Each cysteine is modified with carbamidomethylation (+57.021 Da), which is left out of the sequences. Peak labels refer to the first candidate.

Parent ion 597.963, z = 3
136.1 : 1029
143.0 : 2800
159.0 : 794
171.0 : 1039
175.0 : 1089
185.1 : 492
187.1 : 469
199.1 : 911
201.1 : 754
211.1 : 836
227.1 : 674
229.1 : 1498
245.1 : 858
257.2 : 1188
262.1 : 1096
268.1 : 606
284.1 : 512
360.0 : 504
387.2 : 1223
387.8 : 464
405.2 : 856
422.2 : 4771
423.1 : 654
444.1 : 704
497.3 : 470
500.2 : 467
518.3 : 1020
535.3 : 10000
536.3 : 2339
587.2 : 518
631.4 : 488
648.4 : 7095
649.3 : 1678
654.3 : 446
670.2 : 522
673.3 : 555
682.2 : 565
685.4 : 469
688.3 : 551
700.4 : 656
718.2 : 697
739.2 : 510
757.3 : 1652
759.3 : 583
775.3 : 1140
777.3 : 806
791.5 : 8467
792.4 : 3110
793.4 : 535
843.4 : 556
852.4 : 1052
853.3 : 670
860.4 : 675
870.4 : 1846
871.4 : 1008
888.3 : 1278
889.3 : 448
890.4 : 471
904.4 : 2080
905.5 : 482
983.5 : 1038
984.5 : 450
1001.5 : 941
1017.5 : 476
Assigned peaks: 175.0 y1 +R, 262.1 y2 +S, 422.2 y3 +C, 535.3 y4 +I, 648.4 y5 +I, 791.5 y6 +E[Methyl], 904.4 y7 +I, 1017.5 y8 +L, 171.0 b2 +GL, 444.1 b5 +GTD, 688.3 b7 +ED, 775.3 b8 +S, 888.3 b9 +L, 1001.5 b10 +I, 245.1 y2-NH3, 405.2 y3-NH3, 518.3 y4-NH3, 670.2 b7-H2O, 870.4 b9-H2O, 983.5 b10-H2O, 143.0 a2, 423.1 y3 13C, 536.3 y4 13C, 649.3 y5 13C, 792.4 y6 13C, 871.4 b9-H2O 13C, 889.3 b9 13C, 905.5 y7 13C, 984.5 b10-H2O 13C
Call: GLGTDEDSLIE[Methyl]IICSR, strong
Formula: C74H126N20O29S
Monoisotopic mass: 1790.8720 Da
Share of listed intensity explained: 71%
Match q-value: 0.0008
Precursor neutral mass: 1790.867 Da

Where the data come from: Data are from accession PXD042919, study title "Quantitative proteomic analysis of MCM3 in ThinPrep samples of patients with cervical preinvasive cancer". The sample was obtained from Homo sapiens. Conditions of this sample: material: cervical cytology cells (ThinPrep liquid-based sample); method: Orbitrap Fusion, DDA. Proteolysis was carried out with trypsin. Fragment tolerance: 0.5 m/z.